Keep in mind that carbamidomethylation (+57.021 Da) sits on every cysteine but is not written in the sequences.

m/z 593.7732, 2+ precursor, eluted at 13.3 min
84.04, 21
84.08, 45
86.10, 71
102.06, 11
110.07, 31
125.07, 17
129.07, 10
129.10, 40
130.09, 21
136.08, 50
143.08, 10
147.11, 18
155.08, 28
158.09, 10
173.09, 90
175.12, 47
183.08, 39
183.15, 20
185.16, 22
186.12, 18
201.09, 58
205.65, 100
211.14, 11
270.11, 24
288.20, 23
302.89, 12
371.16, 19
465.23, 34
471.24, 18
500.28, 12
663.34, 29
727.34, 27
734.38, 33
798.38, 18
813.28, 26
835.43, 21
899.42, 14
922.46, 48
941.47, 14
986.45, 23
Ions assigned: immonium E-H2O at 84.04 | immonium L/I at 86.10 | immonium E at 102.06 | immonium Y at 136.08 | y1-NH3 at 158.09 | a2 at 173.09 | y1 at 175.12 | b2-H2O at 183.08 | b2 at 201.09 | b3-H2O at 270.11 | y2 at 288.20 | b4-H2O at 371.16 | y4-CH4SO at 500.28 | y5-CH4SO at 663.34 | y5 at 727.34 | y6-CH4SO at 734.38 | y6 at 798.38 | y7-CH4SO at 835.43 | y7 at 899.42 | y8-CH4SO at 922.46 | y8 at 986.45
Ranked matches:
* [Delta:H(2)C(2)]-SSSTAYM[Oxidation]ELR	85%
Mass error: -1.5 ppm | Share of listed intensity explained: 58% | Residues the ladder does not order: S1-S2, Y6-E8

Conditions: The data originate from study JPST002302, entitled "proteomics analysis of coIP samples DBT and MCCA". Derived from Mus musculus. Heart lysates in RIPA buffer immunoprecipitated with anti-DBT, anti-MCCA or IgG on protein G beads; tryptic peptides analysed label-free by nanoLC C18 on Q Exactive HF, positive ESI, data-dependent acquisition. Experimental condition: genotype: wild type; treatment: IgG control pull-down. Protease: trypsin. Acquired with HCD fragmentation.